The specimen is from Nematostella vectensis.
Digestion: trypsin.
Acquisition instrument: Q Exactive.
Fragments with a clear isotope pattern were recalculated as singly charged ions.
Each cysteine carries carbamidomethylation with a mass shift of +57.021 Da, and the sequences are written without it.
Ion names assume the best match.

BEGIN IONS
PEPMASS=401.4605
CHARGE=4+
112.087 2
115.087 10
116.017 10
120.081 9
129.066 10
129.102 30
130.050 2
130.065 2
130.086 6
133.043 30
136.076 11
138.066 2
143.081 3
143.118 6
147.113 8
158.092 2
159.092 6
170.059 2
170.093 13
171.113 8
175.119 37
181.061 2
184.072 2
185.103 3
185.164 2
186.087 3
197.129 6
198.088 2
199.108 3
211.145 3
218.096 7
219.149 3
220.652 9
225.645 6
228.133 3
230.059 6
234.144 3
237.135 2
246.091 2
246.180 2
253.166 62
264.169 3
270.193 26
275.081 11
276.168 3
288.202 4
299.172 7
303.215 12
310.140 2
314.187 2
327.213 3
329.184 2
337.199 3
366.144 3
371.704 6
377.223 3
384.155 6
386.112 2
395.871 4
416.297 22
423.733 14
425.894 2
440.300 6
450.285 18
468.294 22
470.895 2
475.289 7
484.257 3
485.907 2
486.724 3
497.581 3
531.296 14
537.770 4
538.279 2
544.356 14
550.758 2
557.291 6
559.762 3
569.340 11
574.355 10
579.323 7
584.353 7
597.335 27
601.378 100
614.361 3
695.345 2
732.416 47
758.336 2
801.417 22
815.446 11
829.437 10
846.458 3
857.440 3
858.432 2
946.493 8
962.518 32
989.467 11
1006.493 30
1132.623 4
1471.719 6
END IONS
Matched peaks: 112.087 -> Imm-R-NH3, 133.043 -> Imm-C(cam), 158.092 -> y1-NH3, 171.113 -> internal PT-CO, 175.119 -> y1, 186.087 -> internal GQ, 199.108 -> internal PT, 218.096 -> internal NM-CO, 225.645 -> b4-H2O^2, 246.091 -> internal NM, 253.166 -> b2-NH3, 264.169 -> y4-NH3^2, 270.193 -> b2, 275.081 -> internal CN, 299.172 -> b5^2, 303.215 -> y2, 416.297 -> y3, 423.733 -> y7^2, 440.300 -> a4, 450.285 -> b4-H2O, 468.294 -> b4, 544.356 -> y4, 559.762 -> y9-NH3^2, 569.340 -> a5, 579.323 -> b5-H2O, 584.353 -> y5-NH3, 597.335 -> b5, 601.378 -> y5, 732.416 -> y6, 829.437 -> y7-NH3, 846.458 -> y7, 989.467 -> y8-NH3, 1006.493 -> y8, 1471.719 -> y12-H2O
Likeliest peptide: IRPTECNMGQLKR (firm, 99%)
Error: -0.1 ppm
Intensity explained: 61%
Backbone bonds with an ion: 10 of 12
Source protein: Cilia- and flagella-associated protein 52 (NEMVEDRAFT_v1g84810, A7RKM0)
Taxon: Nematostella vectensis
Observed mass: 1601.813 Da